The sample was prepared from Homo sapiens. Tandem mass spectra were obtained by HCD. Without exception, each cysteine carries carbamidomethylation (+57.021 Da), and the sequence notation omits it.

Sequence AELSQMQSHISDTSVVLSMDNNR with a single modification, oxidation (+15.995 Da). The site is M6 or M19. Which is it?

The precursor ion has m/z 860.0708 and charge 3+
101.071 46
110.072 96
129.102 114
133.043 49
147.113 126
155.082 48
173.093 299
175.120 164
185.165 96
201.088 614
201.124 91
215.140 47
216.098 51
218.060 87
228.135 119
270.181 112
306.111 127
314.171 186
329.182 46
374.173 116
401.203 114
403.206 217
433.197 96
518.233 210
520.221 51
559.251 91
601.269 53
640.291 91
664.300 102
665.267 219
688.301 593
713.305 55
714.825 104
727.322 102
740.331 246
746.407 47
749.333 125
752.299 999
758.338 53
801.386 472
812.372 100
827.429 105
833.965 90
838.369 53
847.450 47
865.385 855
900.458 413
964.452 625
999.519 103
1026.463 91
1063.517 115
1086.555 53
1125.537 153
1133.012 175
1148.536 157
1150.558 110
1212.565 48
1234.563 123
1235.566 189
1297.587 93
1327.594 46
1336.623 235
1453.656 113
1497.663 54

y6 at 752.299, y7 at 865.385 and y8 at 964.452 can be explained by M19 but not by M6. Modification site M19, peptide AELSQMQSHISDTSVVLSM(ox)DNNR.

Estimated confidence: 99%
Matched peaks:
| m/z | ion |
|---|---|
| 175.120 | y1 |
| 403.206 | y3 |
| 518.233 | y4 |
| 665.267 | y5 |
| 752.299 | y6 |
| 865.385 | y7 |
| 433.197 | y7^2 |
| 964.452 | y8 |
| 1063.517 | y9 |
| 1150.558 | y10 |
| 1453.656 | y13 |
| 1133.012 | y20^2 |
| 201.088 | b2 |
| 314.171 | b3 |
| 401.203 | b4 |
| 1125.537 | b10 |
| 1212.565 | b11 |
| 1327.594 | b12 |
| 664.300 | b12^2 |
| 714.825 | b13^2 |
| 758.338 | b14^2 |
| 601.269 | y5-CH4SO |
| 688.301 | y6-CH4SO |
| 801.386 | y7-CH4SO |
| 900.458 | y8-CH4SO |
| 999.519 | y9-CH4SO |
| 1086.555 | y10-CH4SO |
| 1234.563 | y11-NH3 |
| 1497.663 | b14-H2O |
| 749.333 | b14-H2O^2 |
| 173.093 | a2 |
| 201.124 | internal-LS |
| 216.098 | internal-SQ |
| 329.182 | internal-LSQ |
| 101.071 | immonium Q |
| 110.072 | immonium H |